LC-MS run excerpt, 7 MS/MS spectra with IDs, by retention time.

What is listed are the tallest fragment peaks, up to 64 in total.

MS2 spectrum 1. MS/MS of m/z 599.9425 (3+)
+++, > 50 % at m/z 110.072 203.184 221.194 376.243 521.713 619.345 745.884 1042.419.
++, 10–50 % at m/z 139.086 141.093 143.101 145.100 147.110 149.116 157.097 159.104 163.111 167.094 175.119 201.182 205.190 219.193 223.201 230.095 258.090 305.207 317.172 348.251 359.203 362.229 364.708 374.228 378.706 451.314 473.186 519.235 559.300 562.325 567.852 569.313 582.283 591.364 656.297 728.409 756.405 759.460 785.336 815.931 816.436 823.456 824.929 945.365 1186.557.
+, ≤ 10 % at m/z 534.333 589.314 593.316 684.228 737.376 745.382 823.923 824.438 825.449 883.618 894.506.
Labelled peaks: 175.12 [y1+ +R], 359.20 [y3+ +PS], 519.24 [y4+ +C(+57.02)], 656.30 [y5+ +H], 785.34 [y6+ +E], 945.37 [y7+ +C(+57.02)], 473.19 [y7++], 1042.42 [y8+ +P], 521.71 [y8++], 376.24 [b1+ +(+304.21)-A], 562.33 [b2+ +W], 619.35 [b3+ +G], 756.41 [b4+ +H], 378.71 [b4++], 348.25 [a1+], 534.33 [a2+], 591.36 [a3+], 728.41 [a4+], 110.07 [H immonium]
Interpretation: (+304.21)-AWGHPC(+57.02)EHC(+57.02)PSR
Confidence: almost certain

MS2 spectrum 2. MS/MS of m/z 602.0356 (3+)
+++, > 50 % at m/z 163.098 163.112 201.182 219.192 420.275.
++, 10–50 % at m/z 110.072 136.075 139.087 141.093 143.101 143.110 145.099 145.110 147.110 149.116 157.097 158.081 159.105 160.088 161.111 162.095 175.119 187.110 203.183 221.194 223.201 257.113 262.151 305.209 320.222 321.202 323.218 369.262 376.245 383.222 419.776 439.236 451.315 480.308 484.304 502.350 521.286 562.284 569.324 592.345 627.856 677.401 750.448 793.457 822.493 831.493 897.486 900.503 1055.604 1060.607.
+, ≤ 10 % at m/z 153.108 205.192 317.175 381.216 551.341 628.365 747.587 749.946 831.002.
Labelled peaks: 451.32 [y1+ +K(+304.21)], 369.26 [b1++ +(+304.21)-K(+304.21)], 419.78 [b2++ +T], 484.30 [b3++ +E], 592.35 [b5++ +SE], 627.86 [b6++ +A], 677.40 [b7++ +V], 305.21 [tag ion]
Interpretation: (+304.21)-K(+304.21)TESEAVK(+304.21)
Confidence: highly likely

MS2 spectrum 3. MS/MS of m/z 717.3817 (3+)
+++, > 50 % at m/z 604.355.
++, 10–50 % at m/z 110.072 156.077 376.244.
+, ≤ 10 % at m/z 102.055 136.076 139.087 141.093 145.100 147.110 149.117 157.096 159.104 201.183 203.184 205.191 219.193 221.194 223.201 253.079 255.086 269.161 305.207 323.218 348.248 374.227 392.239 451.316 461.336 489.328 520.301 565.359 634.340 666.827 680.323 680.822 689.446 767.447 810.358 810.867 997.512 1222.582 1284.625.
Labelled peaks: 451.32 [y1+ +K(+304.21)], 565.36 [y2+ +N], 767.45 [y4+ +TT], 997.51 [b6+], 1284.63 [b9+ +TGE], 102.06 [E immonium]
Interpretation: (+304.21)-FTVDTETGEVTTNK(+304.21)
Confidence: highly likely

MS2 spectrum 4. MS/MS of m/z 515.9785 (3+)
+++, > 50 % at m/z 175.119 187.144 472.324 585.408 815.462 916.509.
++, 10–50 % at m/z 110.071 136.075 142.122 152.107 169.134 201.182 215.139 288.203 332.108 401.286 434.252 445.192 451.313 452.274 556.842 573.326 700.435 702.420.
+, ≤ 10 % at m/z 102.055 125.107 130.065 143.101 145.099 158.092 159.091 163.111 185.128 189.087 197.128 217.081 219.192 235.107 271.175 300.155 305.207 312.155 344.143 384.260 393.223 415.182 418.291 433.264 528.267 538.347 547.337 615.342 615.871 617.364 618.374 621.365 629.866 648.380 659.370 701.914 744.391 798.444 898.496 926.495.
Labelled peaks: 175.12 [y1+ +R], 288.20 [y2+ +I], 401.29 [y3+ +L], 659.37 [y5+ +EE], 556.84 [y9++], 434.25 [b1+ +(+304.21)-E], 547.34 [b2+ +L], 618.37 [b3+ +A], 573.33 [b7++], 629.87 [b8++ +L], 158.09 [y1-NH3+], 271.18 [y2-NH3+], 384.26 [y3-NH3+], 798.44 [y6-NH3+], 102.06 [E immonium]
Interpretation: (+304.21)-ELALREELIR
Confidence: almost certain

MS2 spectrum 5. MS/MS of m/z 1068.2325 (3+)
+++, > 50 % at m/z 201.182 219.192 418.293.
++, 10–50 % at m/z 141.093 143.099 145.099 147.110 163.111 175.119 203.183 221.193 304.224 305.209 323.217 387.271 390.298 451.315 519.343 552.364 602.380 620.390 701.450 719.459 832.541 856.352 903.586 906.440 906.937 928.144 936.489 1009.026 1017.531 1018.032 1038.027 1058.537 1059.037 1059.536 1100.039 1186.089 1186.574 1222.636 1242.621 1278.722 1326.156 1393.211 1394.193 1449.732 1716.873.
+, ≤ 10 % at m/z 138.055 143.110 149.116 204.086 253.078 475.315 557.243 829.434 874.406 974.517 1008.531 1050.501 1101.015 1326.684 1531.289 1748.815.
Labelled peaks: 451.32 [y1+ +K(+304.21)], 552.36 [y2+ +T], 829.43 [y11++], 1100.04 [y17++], 1186.09 [y19++ +AT], 1242.62 [y20++ +I], 1393.21 [y23++ +TTV], 418.29 [b1+ +(+304.21)-I], 519.34 [b2+ +T], 620.39 [b3+ +T], 719.46 [b4+ +V], 832.54 [b5+ +I], 903.59 [b6+ +A], 1326.16 [b22++], 602.38 [b3-H2O+], 701.45 [b4-H2O+], 390.30 [a1+]
Interpretation: (+304.21)-ITTVIATPGQGSDRPQEVSYMDTK(+304.21)
Confidence: highly likely

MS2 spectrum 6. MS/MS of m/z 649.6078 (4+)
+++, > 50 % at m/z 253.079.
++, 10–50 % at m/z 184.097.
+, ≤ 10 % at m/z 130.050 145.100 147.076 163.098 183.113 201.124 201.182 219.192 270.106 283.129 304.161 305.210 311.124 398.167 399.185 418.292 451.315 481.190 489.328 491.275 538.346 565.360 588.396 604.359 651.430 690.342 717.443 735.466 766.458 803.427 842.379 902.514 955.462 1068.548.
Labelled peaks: 451.32 [y1+ +K(+304.21)], 565.36 [y2+ +N], 735.47 [y4+ +AV], 491.28 [b2+ +(+304.21)-DA], 604.36 [b3+ +I], 717.44 [b4+ +L], 902.51 [b6+ +QG], 305.21 [tag ion]
Interpretation: (+304.21)-DAILQGLNESGTDLEAVNK(+304.21)
Confidence: highly likely

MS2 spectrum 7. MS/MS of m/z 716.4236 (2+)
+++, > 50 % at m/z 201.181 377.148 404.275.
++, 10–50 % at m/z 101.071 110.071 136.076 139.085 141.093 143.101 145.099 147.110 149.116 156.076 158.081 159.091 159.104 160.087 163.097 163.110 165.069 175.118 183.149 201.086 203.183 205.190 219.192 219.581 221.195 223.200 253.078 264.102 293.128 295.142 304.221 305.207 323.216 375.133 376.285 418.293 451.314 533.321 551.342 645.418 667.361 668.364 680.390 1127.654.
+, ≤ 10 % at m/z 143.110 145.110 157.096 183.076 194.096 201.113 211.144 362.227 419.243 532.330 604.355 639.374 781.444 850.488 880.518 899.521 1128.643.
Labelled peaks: 451.31 [y1+ +K(+304.21)], 639.37 [y3+ +GM], 899.52 [y5+ +FL], 418.29 [b1+ +(+304.21)-L], 533.32 [b2+ +D], 680.39 [b3+ +F], 850.49 [b5+ +LG]
Interpretation: (+304.21)-LDFLGMK(+304.21)
Confidence: highly likely

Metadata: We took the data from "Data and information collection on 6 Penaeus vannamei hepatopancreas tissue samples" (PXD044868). The sample analysed here came from Penaeus vannamei. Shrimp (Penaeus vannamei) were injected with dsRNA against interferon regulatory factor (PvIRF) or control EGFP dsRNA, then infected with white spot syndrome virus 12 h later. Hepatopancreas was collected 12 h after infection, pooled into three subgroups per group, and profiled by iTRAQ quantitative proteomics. Recorded for this sample: material: hepatopancreas; treatment: white spot syndrome virus infection; time: 12 h post infection. Digestion protease: trypsin. The instrument in this experiment was Q Exactive HF.